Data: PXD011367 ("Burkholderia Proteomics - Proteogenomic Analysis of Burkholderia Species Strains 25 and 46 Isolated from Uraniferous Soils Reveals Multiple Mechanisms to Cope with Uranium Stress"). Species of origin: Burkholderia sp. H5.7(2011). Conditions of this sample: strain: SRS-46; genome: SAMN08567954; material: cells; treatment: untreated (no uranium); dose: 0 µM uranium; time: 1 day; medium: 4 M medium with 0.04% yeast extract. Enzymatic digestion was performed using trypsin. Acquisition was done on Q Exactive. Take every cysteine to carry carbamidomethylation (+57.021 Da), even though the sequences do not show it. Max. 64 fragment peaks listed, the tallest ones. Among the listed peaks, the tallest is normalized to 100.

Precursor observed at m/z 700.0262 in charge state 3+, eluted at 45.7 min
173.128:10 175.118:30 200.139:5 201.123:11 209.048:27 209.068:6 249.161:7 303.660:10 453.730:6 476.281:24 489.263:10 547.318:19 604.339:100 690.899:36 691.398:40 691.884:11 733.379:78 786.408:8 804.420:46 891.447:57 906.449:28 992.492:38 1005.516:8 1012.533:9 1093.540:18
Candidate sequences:
- IDKSFLSDVTTSAEGASLTR	confident
Modifications: none | Matched intensity: 73% | Bond coverage: 10 of 19 | Observed mass: 2097.057 Da | Residues whose order the peaks leave open: I1-D8, S17-T19
Fragment matches:
173.128 10 n/a
175.118 30 y1
200.139 5 n/a
201.123 11 a2
209.048 27 n/a
209.068 6 n/a
249.161 7 n/a
303.660 10 n/a
453.730 6 b8²⁺
476.281 24 y4
489.263 10 n/a
547.318 19 y5
604.339 100 y6
690.899 36 n/a
691.398 40 n/a
691.884 11 n/a
733.379 78 y7
786.408 8 y8-H2O
804.420 46 y8
891.447 57 y9
906.449 28 b8
992.492 38 y10
1005.516 8 b9
1012.533 9 n/a
1093.540 18 y11